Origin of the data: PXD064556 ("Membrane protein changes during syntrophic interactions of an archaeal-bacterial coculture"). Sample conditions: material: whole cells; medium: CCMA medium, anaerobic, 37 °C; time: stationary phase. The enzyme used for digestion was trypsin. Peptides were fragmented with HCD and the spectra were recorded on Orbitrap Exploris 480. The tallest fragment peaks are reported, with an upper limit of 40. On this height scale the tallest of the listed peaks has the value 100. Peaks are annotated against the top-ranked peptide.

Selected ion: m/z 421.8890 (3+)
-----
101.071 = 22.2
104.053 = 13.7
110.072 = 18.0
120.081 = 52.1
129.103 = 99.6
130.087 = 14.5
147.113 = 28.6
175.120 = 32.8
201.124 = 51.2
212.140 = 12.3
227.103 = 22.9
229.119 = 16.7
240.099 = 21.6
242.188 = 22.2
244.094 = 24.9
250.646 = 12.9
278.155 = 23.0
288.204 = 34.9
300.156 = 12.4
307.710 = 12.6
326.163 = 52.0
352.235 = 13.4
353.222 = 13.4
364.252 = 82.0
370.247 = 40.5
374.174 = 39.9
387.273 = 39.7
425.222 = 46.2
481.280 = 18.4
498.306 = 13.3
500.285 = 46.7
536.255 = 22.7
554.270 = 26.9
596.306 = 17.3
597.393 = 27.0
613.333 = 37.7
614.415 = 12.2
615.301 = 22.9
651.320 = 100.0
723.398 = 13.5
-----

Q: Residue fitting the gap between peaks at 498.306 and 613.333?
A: The two peaks differ by 115.027; this matches aspartate (D), residue mass 115.027.

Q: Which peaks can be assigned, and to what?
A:
* 147.113 = y1
* 278.155 = y2
* 425.222 = y3
* 554.270 = y4
* 651.320 = y5
* 326.163 = y5++
* 242.188 = b2
* 370.247 = b3
* 498.306 = b4
* 613.333 = b5
* 129.103 = y1-H2O
* 130.087 = y1-NH3
* 536.255 = y4-H2O
* 352.235 = b3-H2O
* 353.222 = b3-NH3
* 481.280 = b4-NH3
* 596.306 = b5-NH3
* 227.103 = int. PE
* 244.094 = int. QD
* 374.174 = int. PEF
* 101.071 = imm Q
* 104.053 = imm M
* 120.081 = imm F

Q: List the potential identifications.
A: KLQQDPEFMK, probability 0.99

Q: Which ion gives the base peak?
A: The m/z 651.320 peak is y5, meaning the last 5 residues (PEFMK), charge 1+.